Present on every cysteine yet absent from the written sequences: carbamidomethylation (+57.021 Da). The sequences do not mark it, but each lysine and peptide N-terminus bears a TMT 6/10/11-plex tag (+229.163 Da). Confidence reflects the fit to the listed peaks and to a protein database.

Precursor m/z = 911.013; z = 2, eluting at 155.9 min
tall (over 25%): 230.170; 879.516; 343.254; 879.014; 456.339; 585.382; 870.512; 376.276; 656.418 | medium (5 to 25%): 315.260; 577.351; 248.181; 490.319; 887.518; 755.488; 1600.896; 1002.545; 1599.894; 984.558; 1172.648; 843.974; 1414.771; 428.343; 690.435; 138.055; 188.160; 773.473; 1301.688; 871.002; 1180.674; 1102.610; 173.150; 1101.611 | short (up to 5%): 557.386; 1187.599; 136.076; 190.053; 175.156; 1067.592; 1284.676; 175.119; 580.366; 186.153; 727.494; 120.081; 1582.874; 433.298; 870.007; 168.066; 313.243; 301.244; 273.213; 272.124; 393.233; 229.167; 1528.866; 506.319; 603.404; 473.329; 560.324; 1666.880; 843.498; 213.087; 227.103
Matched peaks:
m/z 376.28: y1+
m/z 490.32: y2+
m/z 577.35: y3+
m/z 690.44: y4+
m/z 343.25: b1+
m/z 456.34: b2+
m/z 585.38: b3+
m/z 656.42: b4+
m/z 755.49: b5+
m/z 870.51: b6+
m/z 984.56: b7+
m/z 560.32: y3-NH3+
m/z 773.47: y5-CH4SO+
m/z 887.52: y6-CH4SO+
m/z 1002.55: y7-CH4SO+
m/z 1101.61: y8-CH4SO+
m/z 1172.65: y9-CH4SO+
m/z 1301.69: y10-CH4SO+
m/z 1414.77: y11-CH4SO+
m/z 1067.59: b8-CH4SO+
m/z 1180.67: b9-CH4SO+
m/z 315.26: a1+
m/z 428.34: a2+
m/z 557.39: a3+
m/z 727.49: a5+
m/z 879.01: precursor-CH4SO++
m/z 230.17: whole tag
m/z 879.52: precursor-CH4SO++ iso1
m/z 1102.61: y8-CH4SO+ iso1
Assignment: LIEAVDNM[Oxidation]LSNK, probability 0.99
Modified residues: oxidation on M8
Intensity explained: 79%
Cleavages seen: 11 of 11
From protein: EH domain-containing protein 4 (EHD4, Q9H223)
Residues whose order the peaks leave open: none

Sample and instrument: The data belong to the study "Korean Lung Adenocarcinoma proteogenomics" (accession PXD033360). The material is from Homo sapiens. Recorded for this sample: material: lung tissue; clinical group: never-smoker lung adenocarcinoma without EGFR or ALK alteration; extract: tryptic peptides, high-pH reversed-phase fraction, global proteome; fraction: 22. Protein cleavage by trypsin. The spectra come from Q Exactive, and fragmentation was by HCD.